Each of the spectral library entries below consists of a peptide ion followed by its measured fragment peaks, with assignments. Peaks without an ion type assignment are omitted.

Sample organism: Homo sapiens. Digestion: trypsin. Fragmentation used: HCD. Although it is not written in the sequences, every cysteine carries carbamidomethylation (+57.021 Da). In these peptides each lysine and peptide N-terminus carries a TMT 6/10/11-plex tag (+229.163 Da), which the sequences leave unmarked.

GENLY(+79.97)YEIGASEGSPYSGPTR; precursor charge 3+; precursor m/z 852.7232
102.055 16 imm(E)
112.087 10 imm(R-NH3)
136.075 85 imm(Y)
171.112 11 int(IG)
175.118 48 y1
199.071 12 int(SE-H2O)
216.041 52 imm(Y(ph))
216.097 9 int(GAS)
217.081 8 int(SE)
230.169 46 tag ion
293.112 30 int(YE)
356.192 8 y3-NH3
388.238 8 a2
413.213 9 y4-NH3
416.233 22 b2
430.240 13 y4
435.185 8 int(SPYS)
517.272 21 y5
530.275 21 b3
615.363 10 a4
643.359 52 b4
680.333 8 y6
777.386 62 y7
864.419 20 y8
886.389 100 b5
903.425 7 y9-H2O
921.441 63 y9
1021.451 12 a6
1049.451 33 b6
1050.475 20 y10
1137.511 33 y11
1150.494 13 a7
1178.493 72 b7
1208.548 12 y12
1247.561 8 y13-H2O
1265.572 33 y13
1291.575 12 b8
Match confidence: almost certain, 99%

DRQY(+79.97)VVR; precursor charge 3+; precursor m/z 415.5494
112.087 24 imm(R-NH3)
136.075 10 imm(Y)
158.092 18 y1-NH3
175.119 100 y1
216.041 46 imm(Y(ph))
230.170 9 tag ion
251.152 27 b2^2
257.160 10 y2-NH3
274.186 41 y2
315.181 22 b3^2
343.106 7 int(Y(+79.97)V)
345.196 32 b1
364.161 10 y5-NH3^2
373.254 40 y3
382.890 13 precursor-H3PO4^3
409.545 13 precursor-H2O^3
409.873 7 precursor-NH3^3
436.696 74 b4^2
450.724 27 y6^2
484.270 17 b2-NH3
486.230 27 b5^2
501.296 17 b2
535.767 8 b6^2
612.329 22 b3-NH3
616.284 29 y4
727.315 17 y5-NH3
744.343 9 y5
Match confidence: almost certain, 99%

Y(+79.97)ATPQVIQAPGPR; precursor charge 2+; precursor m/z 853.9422
112.087 20 imm(R-NH3)
175.119 43 y1
226.118 13 int(APG)
230.170 100 tag ion
255.144 17 y2-NH3
272.171 12 y2
409.218 58 y4-NH3
426.245 48 y4
445.203 24 a1
473.199 43 b1
497.282 19 y5
516.241 19 a2
544.236 21 b2
617.288 15 a3
625.339 12 y6
627.272 28 b3-H2O
645.283 50 b3
738.423 17 y7
870.395 17 b5
969.462 17 b6
1062.603 41 y10
1082.548 12 b7
1083.551 15 b7 M+1
1163.646 13 y11
Match confidence: almost certain, 99%